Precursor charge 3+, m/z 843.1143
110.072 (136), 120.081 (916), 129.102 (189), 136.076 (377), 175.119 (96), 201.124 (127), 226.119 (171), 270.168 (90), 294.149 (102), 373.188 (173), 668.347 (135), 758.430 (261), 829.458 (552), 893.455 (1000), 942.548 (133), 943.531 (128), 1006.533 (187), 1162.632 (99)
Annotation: 120.08 Imm-F, 129.10 y1-H2O, 201.12 b2, 226.12 int PQ, 294.15 y2, 373.19 int PQF, 668.35 y5, 829.46 y7-CH4SO, 893.46 y7, 942.55 y8-CH4SO, 1006.53 y8, 1162.63 y10
Call: SLLM(+15.99)AGAVASSTFLGVIPQFVQM(+15.99)K (confidence 90%)
PTMs: oxidation on M4 and oxidation on M23; Explained intensity: 78%; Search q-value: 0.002; Protein's organism: Homo sapiens; Precursor neutral mass: 2526.321 Da

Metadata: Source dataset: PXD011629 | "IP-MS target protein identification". The sample: material: SDS-PAGE gel band of immunoprecipitate; treatment: immunoprecipitation with monoclonal antibody; extract: antibody pull-down, in-gel digest. Digest: trypsin. Fragmentation was done with HCD.